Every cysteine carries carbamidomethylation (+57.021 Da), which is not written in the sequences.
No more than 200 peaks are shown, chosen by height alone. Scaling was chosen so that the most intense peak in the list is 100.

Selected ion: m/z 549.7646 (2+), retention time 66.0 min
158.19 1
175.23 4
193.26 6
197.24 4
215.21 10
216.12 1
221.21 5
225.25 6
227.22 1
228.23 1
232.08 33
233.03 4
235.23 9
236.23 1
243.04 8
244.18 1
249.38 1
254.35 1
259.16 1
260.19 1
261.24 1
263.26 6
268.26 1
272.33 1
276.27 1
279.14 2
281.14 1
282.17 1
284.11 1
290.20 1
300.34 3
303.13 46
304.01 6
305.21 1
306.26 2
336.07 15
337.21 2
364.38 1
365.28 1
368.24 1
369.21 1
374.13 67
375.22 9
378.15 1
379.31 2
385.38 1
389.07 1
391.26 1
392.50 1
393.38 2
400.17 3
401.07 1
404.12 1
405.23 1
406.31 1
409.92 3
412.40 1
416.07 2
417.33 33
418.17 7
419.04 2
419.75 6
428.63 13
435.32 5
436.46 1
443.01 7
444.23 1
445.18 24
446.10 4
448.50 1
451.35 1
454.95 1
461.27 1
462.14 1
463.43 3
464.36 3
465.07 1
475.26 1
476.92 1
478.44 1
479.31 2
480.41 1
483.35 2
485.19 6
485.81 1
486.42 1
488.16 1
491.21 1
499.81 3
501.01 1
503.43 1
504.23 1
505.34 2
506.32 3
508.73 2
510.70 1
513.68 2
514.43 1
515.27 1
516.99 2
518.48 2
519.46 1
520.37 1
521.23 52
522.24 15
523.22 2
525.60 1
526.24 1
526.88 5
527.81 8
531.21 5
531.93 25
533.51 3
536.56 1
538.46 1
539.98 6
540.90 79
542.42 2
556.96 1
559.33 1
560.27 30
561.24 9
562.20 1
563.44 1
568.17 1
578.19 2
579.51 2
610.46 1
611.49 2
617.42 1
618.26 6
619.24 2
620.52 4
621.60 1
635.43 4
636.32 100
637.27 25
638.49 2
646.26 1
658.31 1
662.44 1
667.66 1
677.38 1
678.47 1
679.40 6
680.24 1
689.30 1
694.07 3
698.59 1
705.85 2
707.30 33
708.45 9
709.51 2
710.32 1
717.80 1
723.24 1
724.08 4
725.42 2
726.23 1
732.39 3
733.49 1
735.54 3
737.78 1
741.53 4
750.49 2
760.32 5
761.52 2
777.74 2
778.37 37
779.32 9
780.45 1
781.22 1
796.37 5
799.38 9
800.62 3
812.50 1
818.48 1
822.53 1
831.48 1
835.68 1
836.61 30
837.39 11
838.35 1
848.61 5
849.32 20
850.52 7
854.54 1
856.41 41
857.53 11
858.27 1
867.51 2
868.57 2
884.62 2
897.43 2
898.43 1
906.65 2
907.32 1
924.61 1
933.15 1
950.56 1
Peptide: ELGYDFAAGR
Confidence: 99%
Chemical formula: C49H71N13O16 | Calculated monoisotopic mass: 1097.5142 Da | Bonds covered: 8 of 9 | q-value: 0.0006 | Source protein: Metal-dependent carboxypeptidase (HNR31_002281, A0A7V9Z7J1) | Organism: Thermaerobacillus caldiproteolyticus | Order taken from the database: G9-R10
Fragment matches: 215.21 -> a2 or y2-NH3 | 232.08 -> y2 | 243.04 -> b2 | 303.13 -> y3 | 374.13 -> y4 | 375.22 -> y4 isotope | 400.17 -> y7 2+ | 428.63 -> y8 2+ | 445.18 -> b4-H2O | 446.10 -> b4-H2O isotope | 485.19 -> y9 2+ | 521.23 -> y5 | 522.24 -> y5 isotope | 540.90 -> parent-H2O 2+ | 560.27 -> b5-H2O | 561.24 -> b5-H2O isotope | 578.19 -> b5 | 618.26 -> y6-H2O | 619.24 -> y6-H2O isotope | 636.32 -> y6 | 637.27 -> y6 isotope | 707.30 -> b6-H2O | 708.45 -> b6-H2O isotope | 725.42 -> b6 | 726.23 -> b6 isotope | 778.37 -> b7-H2O | 779.32 -> b7-H2O isotope | 796.37 -> b7 | 799.38 -> y7 | 849.32 -> b8-H2O | 856.41 -> y8 | 857.53 -> y8 isotope

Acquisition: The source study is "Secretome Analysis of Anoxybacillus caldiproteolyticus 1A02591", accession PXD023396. Taxonomy: Thermaerobacillus caldiproteolyticus. Sample conditions: strain: 1A02591; material: culture supernatant (secretome); medium: casein medium (0.3% casein, 0.2% yeast extract, artificial seawater, pH 7.5); time: 12 h growth at 55°C; extract: TCA/acetone precipitated proteins, trypsin digest; genome: JAEILW000000000. Proteolysis was carried out with trypsin. Fragment spectra were generated by CID and measured on LTQ Orbitrap Elite. MS2 resolution: low (0.5 m/z tolerance).